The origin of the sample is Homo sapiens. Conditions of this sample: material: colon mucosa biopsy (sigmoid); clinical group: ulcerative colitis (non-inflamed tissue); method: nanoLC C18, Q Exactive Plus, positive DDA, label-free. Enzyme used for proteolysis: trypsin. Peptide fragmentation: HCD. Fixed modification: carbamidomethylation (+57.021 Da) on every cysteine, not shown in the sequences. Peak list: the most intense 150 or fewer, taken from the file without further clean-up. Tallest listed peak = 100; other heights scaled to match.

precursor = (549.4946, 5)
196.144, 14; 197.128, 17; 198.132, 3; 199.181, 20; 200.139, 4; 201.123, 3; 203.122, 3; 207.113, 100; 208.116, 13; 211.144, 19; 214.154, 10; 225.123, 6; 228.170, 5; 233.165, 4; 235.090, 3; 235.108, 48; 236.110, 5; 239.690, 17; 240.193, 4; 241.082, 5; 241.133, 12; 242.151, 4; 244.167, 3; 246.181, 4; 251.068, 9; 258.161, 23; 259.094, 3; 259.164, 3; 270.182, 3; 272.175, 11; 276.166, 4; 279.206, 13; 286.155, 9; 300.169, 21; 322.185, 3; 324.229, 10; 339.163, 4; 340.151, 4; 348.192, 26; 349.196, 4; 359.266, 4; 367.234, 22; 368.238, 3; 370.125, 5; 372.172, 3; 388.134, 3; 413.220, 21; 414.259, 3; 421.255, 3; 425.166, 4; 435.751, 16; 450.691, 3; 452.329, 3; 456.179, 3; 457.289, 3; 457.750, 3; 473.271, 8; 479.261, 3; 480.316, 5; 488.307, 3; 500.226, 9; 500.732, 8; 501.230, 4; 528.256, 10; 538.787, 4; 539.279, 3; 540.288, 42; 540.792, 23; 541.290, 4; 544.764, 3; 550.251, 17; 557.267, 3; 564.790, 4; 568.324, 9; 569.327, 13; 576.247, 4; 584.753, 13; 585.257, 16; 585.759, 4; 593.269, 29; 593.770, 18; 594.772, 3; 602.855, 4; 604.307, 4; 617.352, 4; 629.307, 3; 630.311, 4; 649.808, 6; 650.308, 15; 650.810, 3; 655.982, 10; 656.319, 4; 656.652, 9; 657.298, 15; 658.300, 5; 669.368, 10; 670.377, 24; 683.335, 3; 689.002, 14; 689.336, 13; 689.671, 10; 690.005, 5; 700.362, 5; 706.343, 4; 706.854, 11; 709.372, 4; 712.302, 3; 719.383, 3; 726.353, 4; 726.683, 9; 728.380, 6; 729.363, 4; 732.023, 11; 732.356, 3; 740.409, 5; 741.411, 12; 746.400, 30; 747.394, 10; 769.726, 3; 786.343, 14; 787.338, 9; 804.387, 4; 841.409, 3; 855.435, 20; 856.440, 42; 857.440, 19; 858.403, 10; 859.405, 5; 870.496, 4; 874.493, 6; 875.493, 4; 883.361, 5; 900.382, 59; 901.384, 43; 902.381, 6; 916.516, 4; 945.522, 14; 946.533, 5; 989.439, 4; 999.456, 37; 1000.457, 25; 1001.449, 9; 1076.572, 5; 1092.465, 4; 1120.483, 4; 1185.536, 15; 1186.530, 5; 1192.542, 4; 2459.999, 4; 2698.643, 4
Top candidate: VKPLLQVSRQEEEMMAKEEELVK, strong
Mods: none; Chemical formula: C118H203N31O39S2; Share of listed intensity explained: 13%; Cleavages seen: 12 of 22; Neutral mass: 2742.437 Da
Annotated peaks: 746.400 (y6), 300.169 (y5-18(2+)), 211.144 (b2-17), 945.522 (y8), 689.002 (y17(3+)), 689.336 (y17(3+) 13C), 689.671 (y17(3+) 13C2), 655.982 (y16(3+)), 473.271 (y8(2+)), 874.493 (y7), 728.380 (y6-18), 690.005 (y17(3+) 13C3), 946.533 (y8 13C), 228.170 (b2), 1076.572 (y9), 875.493 (y7 13C), 729.363 (y6-17), 359.266 (y3), 604.307 (y10(2+)), 656.319 (y16(3+) 13C), 246.181 (y2), 538.787 (y9(2+)), 617.352 (y5), 488.307 (y4)